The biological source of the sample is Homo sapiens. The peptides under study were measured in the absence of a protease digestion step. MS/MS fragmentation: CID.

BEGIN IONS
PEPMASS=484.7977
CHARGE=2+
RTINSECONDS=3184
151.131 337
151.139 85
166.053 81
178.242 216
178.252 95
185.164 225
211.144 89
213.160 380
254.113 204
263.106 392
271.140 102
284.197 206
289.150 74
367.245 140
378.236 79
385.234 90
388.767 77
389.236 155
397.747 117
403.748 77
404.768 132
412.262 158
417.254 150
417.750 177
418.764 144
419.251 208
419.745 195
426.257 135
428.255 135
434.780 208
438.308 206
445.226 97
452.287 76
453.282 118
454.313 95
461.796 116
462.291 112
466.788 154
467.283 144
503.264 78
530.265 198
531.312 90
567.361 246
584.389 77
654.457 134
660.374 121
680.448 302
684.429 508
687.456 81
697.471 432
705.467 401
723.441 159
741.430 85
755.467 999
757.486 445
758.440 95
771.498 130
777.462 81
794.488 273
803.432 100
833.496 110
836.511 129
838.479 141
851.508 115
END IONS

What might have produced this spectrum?
LPRLSLNGV (prob. 99%)

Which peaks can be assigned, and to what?
211.144 b(2); 271.140 y(3)-H2O; 289.150 y(3); 367.245 b(3); 389.236 b(7)-NH3(2+); 397.747 b(7)(2+); 417.254 b(8)-H2O(2+); 419.251 y(8)-H2O(2+); 419.745 y(8)-NH3(2+); 426.257 b(8)(2+); 428.255 y(8)(2+); 567.361 b(5); 680.448 b(6); 741.430 y(7)-NH3; 777.462 b(7)-NH3; 794.488 b(7); 833.496 b(8)-H2O; 838.479 y(8)-NH3; 851.508 b(8)

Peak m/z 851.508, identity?
mz=851.508; ion=b(8); description=the first 8 residues (LPRLSLNG), charge 1+

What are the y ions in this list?
y3 and y8.

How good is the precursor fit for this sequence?
With a calculated m/z of 484.7980, the error comes to -0.6 ppm.